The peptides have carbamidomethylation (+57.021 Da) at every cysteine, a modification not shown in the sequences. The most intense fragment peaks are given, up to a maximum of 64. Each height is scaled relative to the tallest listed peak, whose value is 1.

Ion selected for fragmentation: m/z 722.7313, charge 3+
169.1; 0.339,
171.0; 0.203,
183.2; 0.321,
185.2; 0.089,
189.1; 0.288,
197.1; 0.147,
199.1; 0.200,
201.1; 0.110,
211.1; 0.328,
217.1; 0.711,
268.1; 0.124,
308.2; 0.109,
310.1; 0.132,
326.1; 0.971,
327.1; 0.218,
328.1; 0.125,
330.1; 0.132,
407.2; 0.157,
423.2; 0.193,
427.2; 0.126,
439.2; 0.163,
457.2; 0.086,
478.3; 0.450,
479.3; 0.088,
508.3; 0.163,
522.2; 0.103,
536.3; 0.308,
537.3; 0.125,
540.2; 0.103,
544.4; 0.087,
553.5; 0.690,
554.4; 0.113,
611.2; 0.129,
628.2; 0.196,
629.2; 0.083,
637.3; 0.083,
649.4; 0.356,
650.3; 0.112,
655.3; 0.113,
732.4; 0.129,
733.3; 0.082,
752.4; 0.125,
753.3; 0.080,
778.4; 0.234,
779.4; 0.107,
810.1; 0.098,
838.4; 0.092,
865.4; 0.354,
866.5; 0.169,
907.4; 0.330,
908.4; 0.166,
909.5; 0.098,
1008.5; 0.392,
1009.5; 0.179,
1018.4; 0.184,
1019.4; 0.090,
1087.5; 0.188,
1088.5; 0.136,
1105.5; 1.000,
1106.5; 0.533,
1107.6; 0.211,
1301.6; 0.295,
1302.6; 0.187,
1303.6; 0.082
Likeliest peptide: SELPLDPLPVPTEEGNPLLK(+8), firm, 99%
Modifications: a heavy SILAC label on K20
Monoisotopic mass: 2165.1711 Da
Mass error: +0.4 ppm
Intensity explained: 58%
Bond coverage: 14 of 19
Protein: Neutral amino acid transporter B(0) (SLC1A5, Q15758)
Residues: 503-522
Protein's organism: Homo sapiens
Order not fixed by the main ion series: S1-E2, P9-V10, G15-N16, P17-L18, L19-K20
Assignments: a2 = 189.1, b2-H2O = 199.1, b2 = 217.1, y2 = 268.1, b3 = 330.1, b4 = 427.2, y4 = 478.3, y4 isotope = 479.3, b5-H2O or b10-H2O++ = 522.2, b5 = 540.2, y10-H2O++ = 544.4, y10++ = 553.5, b6-H2O = 637.3, y6 = 649.4, y6 isotope = 650.3, b6 = 655.3, b7 = 752.4, y7 = 778.4, y7 isotope = 779.4, b8 = 865.4, b8 isotope = 866.5, y8 = 907.4, y8 isotope = 908.4, y9 = 1008.5, y9 isotope = 1009.5, y10-H2O = 1087.5, y10-H2O isotope = 1088.5, y10 = 1105.5, y10 isotope = 1106.5, y12 = 1301.6, y12 isotope = 1302.6

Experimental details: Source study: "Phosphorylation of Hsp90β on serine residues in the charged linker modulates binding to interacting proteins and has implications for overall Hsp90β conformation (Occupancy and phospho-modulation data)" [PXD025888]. Source species: Homo sapiens. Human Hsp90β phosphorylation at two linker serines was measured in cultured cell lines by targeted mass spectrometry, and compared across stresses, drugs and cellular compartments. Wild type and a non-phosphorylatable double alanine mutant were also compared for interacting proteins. Instrument | Orbitrap Fusion. Fragment masses are of low resolution, good to about 0.5 m/z.